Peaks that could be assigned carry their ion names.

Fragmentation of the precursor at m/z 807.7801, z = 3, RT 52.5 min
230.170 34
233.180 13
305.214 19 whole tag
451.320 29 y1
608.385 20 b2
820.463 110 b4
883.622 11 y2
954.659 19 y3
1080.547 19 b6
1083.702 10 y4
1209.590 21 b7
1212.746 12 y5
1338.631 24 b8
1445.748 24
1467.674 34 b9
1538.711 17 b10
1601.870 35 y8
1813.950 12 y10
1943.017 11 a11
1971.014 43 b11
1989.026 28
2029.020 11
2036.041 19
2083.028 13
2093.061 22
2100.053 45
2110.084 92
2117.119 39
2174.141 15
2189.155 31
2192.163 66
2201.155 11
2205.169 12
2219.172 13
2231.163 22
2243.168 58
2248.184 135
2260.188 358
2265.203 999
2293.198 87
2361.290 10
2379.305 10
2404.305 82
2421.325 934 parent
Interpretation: (+304.21)-FRPDMEEEEAK(+304.21)K(+304.21)
Confidence in the match: 90%
Alternative assignments: n/a
Modified residues: a TMTpro tag on the N-terminus, a TMTpro tag on K11 and a TMTpro tag on K12
Chemical formula: C88[13C]21H176N20[15N]6O32S
Mass error: -0.3 ppm
Intensity explained: 38%
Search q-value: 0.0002
Measured neutral mass: 2420.318 Da

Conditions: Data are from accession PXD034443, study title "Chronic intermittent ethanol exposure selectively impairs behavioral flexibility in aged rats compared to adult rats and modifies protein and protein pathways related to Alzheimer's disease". The sample originates from Rattus norvegicus. The protein sample was treated with trypsin for digestion. Spectrometer: Q Exactive HF.